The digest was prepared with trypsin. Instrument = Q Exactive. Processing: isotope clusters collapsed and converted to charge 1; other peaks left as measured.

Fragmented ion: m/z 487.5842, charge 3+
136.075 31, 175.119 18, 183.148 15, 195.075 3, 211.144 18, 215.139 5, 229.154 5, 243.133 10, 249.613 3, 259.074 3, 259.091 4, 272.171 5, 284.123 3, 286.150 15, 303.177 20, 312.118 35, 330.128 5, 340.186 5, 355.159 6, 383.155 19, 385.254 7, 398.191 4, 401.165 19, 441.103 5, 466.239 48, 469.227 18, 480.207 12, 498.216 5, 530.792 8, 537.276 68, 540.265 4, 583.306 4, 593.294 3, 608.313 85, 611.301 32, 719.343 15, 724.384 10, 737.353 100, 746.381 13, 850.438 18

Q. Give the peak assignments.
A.
immonium Y 136.075
y1 175.119
int(PL-CO) 183.148
int(PL) 211.144
int(IE-CO) 215.139
int(IE) 243.133
b2 259.091
y2-NH3 286.150
y2 303.177
b3-H2O 312.118
b3 330.128
b4-H2O 383.155
b4 401.165
y3 466.239
b5-H2O 480.207
b5 498.216
y9++ 530.792
y4 537.276
a6 583.306
b6-H2O 593.294
y5 608.313
b6 611.301
y6-H2O 719.343
b7 724.384
y6 737.353
y7 850.438

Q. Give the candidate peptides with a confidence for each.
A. EEAAPLIEAAYQR [confident, 99%]